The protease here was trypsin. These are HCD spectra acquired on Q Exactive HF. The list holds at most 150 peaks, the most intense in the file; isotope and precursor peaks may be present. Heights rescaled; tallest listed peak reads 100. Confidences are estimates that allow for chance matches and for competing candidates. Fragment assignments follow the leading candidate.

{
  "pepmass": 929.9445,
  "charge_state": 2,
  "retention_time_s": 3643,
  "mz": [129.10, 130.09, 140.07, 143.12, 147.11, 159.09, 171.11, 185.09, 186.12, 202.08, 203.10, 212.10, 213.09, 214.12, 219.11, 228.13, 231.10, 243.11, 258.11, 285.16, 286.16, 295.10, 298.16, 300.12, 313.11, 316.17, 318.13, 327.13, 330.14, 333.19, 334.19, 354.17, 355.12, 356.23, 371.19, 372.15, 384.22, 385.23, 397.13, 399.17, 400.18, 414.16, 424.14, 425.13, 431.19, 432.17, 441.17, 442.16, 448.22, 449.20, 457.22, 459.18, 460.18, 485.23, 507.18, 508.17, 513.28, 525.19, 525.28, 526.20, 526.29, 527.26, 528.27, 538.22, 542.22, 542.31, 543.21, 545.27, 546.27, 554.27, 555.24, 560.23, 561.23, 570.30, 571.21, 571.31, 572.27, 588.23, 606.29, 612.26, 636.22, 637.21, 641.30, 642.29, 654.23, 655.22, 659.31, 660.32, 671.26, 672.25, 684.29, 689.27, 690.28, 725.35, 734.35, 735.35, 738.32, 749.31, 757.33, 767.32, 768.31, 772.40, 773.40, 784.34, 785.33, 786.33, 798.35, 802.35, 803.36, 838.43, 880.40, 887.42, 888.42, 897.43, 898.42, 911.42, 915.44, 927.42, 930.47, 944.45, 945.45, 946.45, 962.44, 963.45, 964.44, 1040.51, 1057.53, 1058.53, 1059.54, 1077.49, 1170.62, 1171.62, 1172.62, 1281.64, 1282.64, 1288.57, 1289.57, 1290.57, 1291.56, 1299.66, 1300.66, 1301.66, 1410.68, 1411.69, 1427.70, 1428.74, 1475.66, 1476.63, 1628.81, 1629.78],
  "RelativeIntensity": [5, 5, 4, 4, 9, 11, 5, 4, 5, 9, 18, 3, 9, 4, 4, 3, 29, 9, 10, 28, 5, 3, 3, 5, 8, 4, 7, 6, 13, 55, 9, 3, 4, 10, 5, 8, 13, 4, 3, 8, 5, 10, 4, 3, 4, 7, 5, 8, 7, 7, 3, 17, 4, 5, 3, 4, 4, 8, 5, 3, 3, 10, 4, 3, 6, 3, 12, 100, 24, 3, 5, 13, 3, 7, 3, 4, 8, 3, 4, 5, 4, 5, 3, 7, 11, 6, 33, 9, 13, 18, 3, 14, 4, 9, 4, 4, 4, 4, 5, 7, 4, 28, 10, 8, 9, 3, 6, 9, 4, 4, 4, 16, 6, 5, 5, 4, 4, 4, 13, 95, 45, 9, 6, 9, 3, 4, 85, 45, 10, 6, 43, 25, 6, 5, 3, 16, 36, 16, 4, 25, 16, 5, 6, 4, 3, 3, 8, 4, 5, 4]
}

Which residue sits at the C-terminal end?
Lysine, written K.

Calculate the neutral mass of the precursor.
The m/z less the proton mass (1.00728), all multiplied by 2, is 1857.874 Da.

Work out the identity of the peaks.
m/z 129.10: y1-H2O
m/z 130.09: y1-NH3
m/z 147.11: y1
m/z 159.09: imm. W
m/z 202.08: internal SN
m/z 203.10: a2
m/z 212.10: internal NP
m/z 213.09: b2-H2O
m/z 228.13: internal IN
m/z 231.10: b2
m/z 243.11: internal NQ
m/z 258.11: internal QE
m/z 300.12: b3-H2O
m/z 316.17: y2-NH3
m/z 318.13: b3
m/z 327.13: internal NPD
m/z 330.14: internal SNQ
m/z 333.19: y2
m/z 334.19: y2 iso1
m/z 371.19: internal QEI
m/z 372.15: internal NQE
m/z 399.17: internal PDW
m/z 400.18: internal GDIN
m/z 414.16: b4-H2O
m/z 431.19: y3-NH3
m/z 432.17: b4
m/z 448.22: y3
m/z 459.18: internal ESNQ
m/z 527.26: y4-H2O
m/z 528.27: y4-H2O iso1
m/z 542.22: b5-H2O
m/z 543.21: b5-NH3
m/z 545.27: y4
m/z 546.27: y4 iso1
m/z 560.23: b5
m/z 561.23: b5 iso1
m/z 641.30: y5-H2O
m/z 642.29: y5-NH3
m/z 659.31: y5
m/z 660.32: y5 iso1
m/z 671.26: b6-H2O
m/z 672.25: b6-NH3
m/z 689.27: b6
m/z 690.28: b6 iso1
m/z 772.40: y6
m/z 773.40: y6 iso1
m/z 784.34: b7-H2O
m/z 785.33: b7-NH3
m/z 786.33: b7-NH3 iso1
m/z 802.35: b7
m/z 803.36: b7 iso1
m/z 887.42: y7
m/z 888.42: y7 iso1
m/z 897.43: b8-H2O
m/z 898.42: b8-NH3
m/z 915.44: b8
m/z 927.42: y8-NH3
m/z 944.45: y8
m/z 945.45: y8 iso1
m/z 946.45: y8 iso2
m/z 1040.51: y9-NH3
m/z 1057.53: y9
m/z 1058.53: y9 iso1
m/z 1059.54: y9 iso2
m/z 1170.62: y10
m/z 1171.62: y10 iso1
m/z 1172.62: y10 iso2
m/z 1281.64: y11-H2O
m/z 1282.64: y11-H2O iso1
m/z 1299.66: y11
m/z 1300.66: y11 iso1
m/z 1301.66: y11 iso2
m/z 1410.68: y12-NH3
m/z 1411.69: y12-NH3 iso1
m/z 1427.70: y12

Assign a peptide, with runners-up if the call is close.
TESNQEILGDINPDWK, 0.99
Likely also present: GINVWPDNPMGAGAEAMK, 2+, precursor 929.43. Ions: b2 171.11, b3 285.16, b4 384.22, b5 570.30, y6 606.29, y8 734.35, y10 962.44, y13 1288.57